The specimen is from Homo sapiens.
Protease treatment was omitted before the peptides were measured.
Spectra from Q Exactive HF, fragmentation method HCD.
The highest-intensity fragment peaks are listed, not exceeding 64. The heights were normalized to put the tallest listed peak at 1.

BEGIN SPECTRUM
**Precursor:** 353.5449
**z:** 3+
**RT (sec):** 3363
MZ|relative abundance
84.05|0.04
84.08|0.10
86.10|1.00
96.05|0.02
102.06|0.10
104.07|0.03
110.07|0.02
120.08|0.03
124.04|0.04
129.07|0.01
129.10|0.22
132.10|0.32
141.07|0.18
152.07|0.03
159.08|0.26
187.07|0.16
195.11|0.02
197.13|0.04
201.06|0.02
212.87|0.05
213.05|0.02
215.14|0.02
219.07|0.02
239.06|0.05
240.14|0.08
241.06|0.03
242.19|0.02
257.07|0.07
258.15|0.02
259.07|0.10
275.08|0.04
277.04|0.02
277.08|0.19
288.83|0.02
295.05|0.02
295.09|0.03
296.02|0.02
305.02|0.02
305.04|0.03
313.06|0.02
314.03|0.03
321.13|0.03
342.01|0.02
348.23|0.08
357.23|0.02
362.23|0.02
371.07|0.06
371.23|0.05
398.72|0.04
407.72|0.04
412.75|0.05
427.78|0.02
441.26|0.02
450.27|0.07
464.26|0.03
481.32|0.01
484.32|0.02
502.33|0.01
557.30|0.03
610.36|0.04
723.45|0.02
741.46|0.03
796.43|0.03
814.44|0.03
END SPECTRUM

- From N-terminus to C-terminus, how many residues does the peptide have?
  Length: 9 residues.

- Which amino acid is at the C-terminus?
  Leucine or isoleucine, L/I.

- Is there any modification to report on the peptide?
  No, none.

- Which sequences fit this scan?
  GEEKLKEIL (0.85) / KEEGILGSIL (0.05)

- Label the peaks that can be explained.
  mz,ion
84.05,Imm-E-H2O
84.08,Imm-K-NH3
86.10,Imm-L/I
102.06,Imm-E
132.10,y1
159.08,a2
187.07,b2
240.14,internal EK-H2O
242.19,internal KL
258.15,internal EK
371.23,internal EKL
398.72,b7-H2O²⁺
407.72,b7²⁺
427.78,y7-H2O²⁺
464.26,b8²⁺
484.32,y4-H2O
502.33,y4
557.30,b5
796.43,b7-H2O
814.44,b7

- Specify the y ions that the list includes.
  y1 and y4.

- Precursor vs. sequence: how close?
  The m/z calculates to 353.5413, so the error is +10.3 ppm.